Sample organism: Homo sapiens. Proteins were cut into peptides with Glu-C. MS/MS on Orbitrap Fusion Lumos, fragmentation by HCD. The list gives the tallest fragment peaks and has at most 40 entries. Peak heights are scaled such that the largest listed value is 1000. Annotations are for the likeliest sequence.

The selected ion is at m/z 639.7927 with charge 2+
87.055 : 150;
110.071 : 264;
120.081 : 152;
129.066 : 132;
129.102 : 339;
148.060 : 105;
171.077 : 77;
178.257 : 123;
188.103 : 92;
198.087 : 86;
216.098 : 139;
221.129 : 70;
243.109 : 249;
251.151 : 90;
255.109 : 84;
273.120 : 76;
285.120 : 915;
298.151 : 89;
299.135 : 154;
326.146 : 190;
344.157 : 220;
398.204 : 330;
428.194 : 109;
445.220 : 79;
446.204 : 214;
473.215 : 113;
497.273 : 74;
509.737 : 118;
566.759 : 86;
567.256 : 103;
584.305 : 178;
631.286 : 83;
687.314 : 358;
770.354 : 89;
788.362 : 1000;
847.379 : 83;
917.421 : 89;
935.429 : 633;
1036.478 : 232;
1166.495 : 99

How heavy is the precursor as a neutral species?
Subtract 1.00728 from the m/z and multiply the result by 2: 1277.571 Da.

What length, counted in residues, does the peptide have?
Residue count: 12.

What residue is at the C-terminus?
E = glutamate.

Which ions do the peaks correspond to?
788.362 -> y7 | 285.120 -> y2 | 935.429 -> y8 | 687.314 -> y6 | 398.204 -> y3 | 110.071 -> imm H | 243.109 -> b3 | 1036.478 -> y9 | 344.157 -> b4 | 326.146 -> b4-H2O | 584.305 -> y5 | 120.081 -> imm F | 87.055 -> imm N | 216.098 -> int. NT | 129.066 -> b2 | 509.737 -> y9-H2O(2+) | 473.215 -> b5-H2O | 148.060 -> y1 | 567.256 -> y10-NH3(2+) | 188.103 -> int. NT-CO | 251.151 -> int. LH | 917.421 -> y8-H2O | 770.354 -> y7-H2O | 198.087 -> int. NT-H2O | 566.759 -> y10-H2O(2+) | 255.109 -> int. GNT-H2O | 631.286 -> prec-NH3(2+) | 273.120 -> int. GNT | 497.273 -> y4

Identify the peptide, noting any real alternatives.
AGNTFTCSVLHE
Estimated confidence: firm